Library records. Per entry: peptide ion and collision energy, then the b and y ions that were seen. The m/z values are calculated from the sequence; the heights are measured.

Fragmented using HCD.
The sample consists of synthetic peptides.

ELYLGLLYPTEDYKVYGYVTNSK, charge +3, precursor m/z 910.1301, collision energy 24
225.12(3) y4++
234.14(1) y2
243.13(30) b2
348.19(2) y3
406.20(39) b3
449.24(6) y4
519.28(8) b4
548.30(6) y5
576.30(10) b5
661.34(2) y11++
689.39(17) b6
718.86(1) y12++
768.39(7) y7
783.38(2) y13++
802.47(11) b7
833.90(2) y14++
882.43(84) y15++
931.45(9) y8
963.96(100) y16++
965.53(2) b8
1020.50(53) y17++
1030.52(6) y9
1077.04(20) y18++
1105.55(92) y19++
1158.62(2) y10
1162.10(30) y20++
1243.63(16) y21++
1321.68(2) y11
1763.85(7) y15
1926.91(1) y16

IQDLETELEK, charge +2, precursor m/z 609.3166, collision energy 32
147.11(9) y1
242.15(31) b2
276.16(8) y2
357.18(20) b3
389.24(16) y3
431.23(1) y7++
470.26(1) b4
518.28(8) y4
552.77(4) y9++
619.33(26) y5
748.37(25) y6
861.46(23) y7
976.48(100) y8
1104.54(17) y9

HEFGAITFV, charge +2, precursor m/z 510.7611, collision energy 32
118.09(25) y1
265.15(59) y2
267.11(35) b2
366.20(3) y3
378.69(14) b7++
414.18(9) b3
471.20(11) b4
542.24(100) b5
655.32(53) b6
756.37(48) b7
903.44(9) b8

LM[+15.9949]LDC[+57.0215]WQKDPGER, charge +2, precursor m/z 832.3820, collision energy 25
175.12(5) y1
261.13(4) b2
458.24(100) y4
489.24(3) b4
573.26(6) y5
645.78(1) y10++
701.36(3) y6
702.32(6) y11++
775.84(1) y12++
829.42(2) y7
963.41(1) b7
1015.50(2) y8
1175.53(5) y9
1206.53(49) b9
1403.64(1) y11

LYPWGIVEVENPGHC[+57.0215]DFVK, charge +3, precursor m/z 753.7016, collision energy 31
147.11(29) y1
246.18(13) y2
277.15(24) b2
374.21(9) b3
393.25(15) y3
403.19(9) y6++
480.22(44) y8++
508.28(3) y4
537.25(14) y9++
601.77(4) y10++
651.30(12) y11++
668.31(25) y5
715.82(13) y12++
765.36(37) y13++
805.37(17) y6
821.90(5) y14++
850.41(54) y15++
862.39(15) y7
943.45(30) y16++
959.44(100) y8
991.98(27) y17++
1007.46(4) b17++
1073.48(27) y9
1202.53(31) y10
1301.59(16) y11
1430.64(20) y12
1529.71(14) y13

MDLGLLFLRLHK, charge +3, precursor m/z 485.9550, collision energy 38
147.11(39) y1
247.07(47) b2
284.17(15) y2
360.16(3) b3
397.26(5) y3
407.26(9) y6++
463.80(18) y7++
520.34(5) y8++
548.85(17) y9++
553.36(16) y4
605.40(9) y10++
662.91(5) y11++
666.44(37) y5
813.51(100) y6
926.59(67) y7
1039.68(7) y8
1096.70(27) y9

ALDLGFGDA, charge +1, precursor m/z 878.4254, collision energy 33
185.13(23) b2
205.08(11) y2
262.10(18) y3
300.16(100) b3
409.17(29) y4
413.24(12) b4
466.19(41) y5
470.26(37) b5
579.28(25) y6
617.33(28) b6
674.35(8) b7
789.38(12) b8